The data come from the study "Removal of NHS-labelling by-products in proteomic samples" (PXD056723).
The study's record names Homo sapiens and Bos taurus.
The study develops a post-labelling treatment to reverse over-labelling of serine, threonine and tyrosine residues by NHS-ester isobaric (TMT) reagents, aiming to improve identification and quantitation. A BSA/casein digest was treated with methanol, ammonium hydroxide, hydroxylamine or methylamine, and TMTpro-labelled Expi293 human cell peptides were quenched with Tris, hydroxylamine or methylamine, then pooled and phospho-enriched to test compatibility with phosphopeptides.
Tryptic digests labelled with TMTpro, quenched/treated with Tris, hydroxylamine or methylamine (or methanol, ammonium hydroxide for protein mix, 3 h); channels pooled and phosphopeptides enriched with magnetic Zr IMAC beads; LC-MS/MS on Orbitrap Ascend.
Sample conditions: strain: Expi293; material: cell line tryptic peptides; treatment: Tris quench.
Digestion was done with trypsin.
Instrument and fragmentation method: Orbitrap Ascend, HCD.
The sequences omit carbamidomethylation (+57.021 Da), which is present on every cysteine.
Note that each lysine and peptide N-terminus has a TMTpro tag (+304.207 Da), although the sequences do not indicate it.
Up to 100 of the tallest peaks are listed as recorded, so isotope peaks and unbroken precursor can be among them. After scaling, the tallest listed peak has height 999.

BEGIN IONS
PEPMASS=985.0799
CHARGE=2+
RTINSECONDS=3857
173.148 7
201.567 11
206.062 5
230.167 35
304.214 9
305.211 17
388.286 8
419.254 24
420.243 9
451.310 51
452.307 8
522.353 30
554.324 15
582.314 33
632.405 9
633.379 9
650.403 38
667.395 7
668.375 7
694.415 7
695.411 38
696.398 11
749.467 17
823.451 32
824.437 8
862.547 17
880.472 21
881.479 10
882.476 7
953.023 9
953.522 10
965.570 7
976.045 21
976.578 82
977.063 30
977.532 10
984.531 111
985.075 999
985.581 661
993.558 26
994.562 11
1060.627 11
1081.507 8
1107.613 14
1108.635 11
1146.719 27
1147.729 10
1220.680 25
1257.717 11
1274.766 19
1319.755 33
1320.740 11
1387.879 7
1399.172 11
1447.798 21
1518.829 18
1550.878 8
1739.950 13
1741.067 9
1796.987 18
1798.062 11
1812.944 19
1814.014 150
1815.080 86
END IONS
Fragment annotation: 985.075: prec^2, 985.581: prec^2 13C, 976.578: prec-NH3^2, 451.310: y1, 650.403: y3, 695.411: b3, 582.314: b2, 1319.755: b9, 823.451: b4, 522.353: y2, 1146.719: y8, 993.558: b6, 1220.680: b8, 419.254: b1, 880.472: b5, 1447.798: b10, 1274.766: y9, 1518.829: b11, 305.211: tag ion, 862.547: y5, 749.467: y4, 554.324: a2, 1107.613: b7, 1257.717: y9-NH3, 994.562: b6 13C, 1147.729: y8 13C, 881.479: b5 13C, 633.379: y3-NH3, 1550.878: y11, 694.415: y10^2, 965.570: a6, 1387.879: y10, 667.395: a3, 882.476: b5 13C2
Rank 1: NYIQGINLVQAK
ID confidence: 99%
Alternative assignments: none
Mods: only the fixed ones
Chemical formula: C77[13C]14H151N19[15N]4O24
Monoisotopic mass: 1968.1653 Da
Error: -10.2 ppm
Explained intensity: 78%
Bonds covered: 11 of 11
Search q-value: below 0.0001
From protein: Large ribosomal subunit protein bL12m (MRPL12, P52815)
Organism: Homo sapiens
Observed mass: 1968.145 Da